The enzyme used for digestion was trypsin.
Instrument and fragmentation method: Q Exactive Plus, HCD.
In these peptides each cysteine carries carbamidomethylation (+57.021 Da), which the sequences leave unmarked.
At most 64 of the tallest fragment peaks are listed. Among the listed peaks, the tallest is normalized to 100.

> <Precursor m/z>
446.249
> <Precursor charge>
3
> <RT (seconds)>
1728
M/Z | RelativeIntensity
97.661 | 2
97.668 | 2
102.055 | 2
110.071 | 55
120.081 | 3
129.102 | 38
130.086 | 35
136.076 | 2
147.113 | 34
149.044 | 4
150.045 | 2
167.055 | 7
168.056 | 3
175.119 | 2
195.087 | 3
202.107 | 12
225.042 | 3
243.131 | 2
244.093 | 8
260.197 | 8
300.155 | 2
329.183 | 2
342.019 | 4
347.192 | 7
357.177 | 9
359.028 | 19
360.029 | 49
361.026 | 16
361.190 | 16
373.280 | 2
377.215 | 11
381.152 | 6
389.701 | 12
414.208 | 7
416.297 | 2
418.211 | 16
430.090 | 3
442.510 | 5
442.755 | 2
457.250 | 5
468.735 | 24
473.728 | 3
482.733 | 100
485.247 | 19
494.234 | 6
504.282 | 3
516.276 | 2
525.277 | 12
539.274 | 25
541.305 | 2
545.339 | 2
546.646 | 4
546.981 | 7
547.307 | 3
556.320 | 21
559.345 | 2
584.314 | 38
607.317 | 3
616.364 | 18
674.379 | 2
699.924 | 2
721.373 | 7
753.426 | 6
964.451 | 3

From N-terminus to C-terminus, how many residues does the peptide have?
Peptide length = 13 residues.

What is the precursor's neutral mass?
With 1.00728 as the proton mass, (m/z − 1.00728) × 3 = 1335.725 Da.

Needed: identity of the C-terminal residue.
Lysine (K).

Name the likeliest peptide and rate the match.
GRAEAVHGGELLK (confidence 99%)

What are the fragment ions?
102.055 = imm. E, 110.071 = imm. H, 129.102 = y1-H2O, 130.086 = y1-NH3, 147.113 = y1, 195.087 = int. HG, 243.131 = int. EL, 244.093 = int. GGE, 260.197 = y2, 300.155 = int. EAV, 357.177 = int. GGEL, 361.190 = b7++, 373.280 = y3, 377.215 = y7++, 381.152 = int. HGGE, 389.701 = b8++, 414.208 = b4, 418.211 = b9++, 457.250 = a5, 473.728 = b10-H2O++, 482.733 = b10++, 485.247 = b5, 539.274 = b11++, 556.320 = a6, 559.345 = y5, 584.314 = b6, 616.364 = y6, 721.373 = b7, 753.426 = y7, 964.451 = b10

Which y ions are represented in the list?
y1, y2, y3, y5, y6 and y7.

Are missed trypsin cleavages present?
No cut occurred after R2, so the count is 1.